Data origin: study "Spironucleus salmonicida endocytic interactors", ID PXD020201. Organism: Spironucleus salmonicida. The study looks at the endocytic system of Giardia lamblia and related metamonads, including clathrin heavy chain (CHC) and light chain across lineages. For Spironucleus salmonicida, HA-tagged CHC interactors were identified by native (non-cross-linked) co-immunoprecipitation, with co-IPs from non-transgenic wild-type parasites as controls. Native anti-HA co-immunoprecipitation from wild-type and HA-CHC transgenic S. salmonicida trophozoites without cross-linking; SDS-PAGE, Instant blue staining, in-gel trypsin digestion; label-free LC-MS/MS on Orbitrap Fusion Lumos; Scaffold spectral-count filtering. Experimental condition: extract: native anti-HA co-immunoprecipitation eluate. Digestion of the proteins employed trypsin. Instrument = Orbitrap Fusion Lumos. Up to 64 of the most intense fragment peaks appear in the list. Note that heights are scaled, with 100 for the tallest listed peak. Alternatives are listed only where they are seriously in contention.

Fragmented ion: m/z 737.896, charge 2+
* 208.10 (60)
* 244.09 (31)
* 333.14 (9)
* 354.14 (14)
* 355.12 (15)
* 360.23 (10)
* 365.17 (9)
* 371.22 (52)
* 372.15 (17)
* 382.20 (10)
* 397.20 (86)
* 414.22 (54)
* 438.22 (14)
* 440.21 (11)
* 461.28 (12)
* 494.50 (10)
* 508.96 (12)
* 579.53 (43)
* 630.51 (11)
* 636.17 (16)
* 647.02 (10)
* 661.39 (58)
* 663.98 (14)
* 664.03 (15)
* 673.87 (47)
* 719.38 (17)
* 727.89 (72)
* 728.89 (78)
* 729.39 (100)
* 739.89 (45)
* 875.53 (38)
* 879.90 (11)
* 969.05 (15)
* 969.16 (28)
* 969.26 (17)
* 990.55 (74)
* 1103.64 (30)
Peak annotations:
m/z 360.23: y3
m/z 461.28: y4
m/z 661.39: y6
m/z 875.53: y8
m/z 990.55: y9
m/z 1103.64: y10
m/z 673.87: y12++
m/z 244.09: b2
m/z 372.15: b3
m/z 354.14: b3-H2O
m/z 355.12: b3-NH3
m/z 728.89: p-H2O++
m/z 729.39: p-NH3++
Candidate: QDQIDTISITKGR - firm
PTMs: none; Calculated mass: 1473.7787 Da; Cleavages seen: 8 of 12; From protein: Ribosomal protein L3 (SS50377_14282, V6LM36); Taxon: Spironucleus salmonicida; Observed mass: 1473.777 Da; Order taken from the database: T6-I7, S8-I9, K11-R13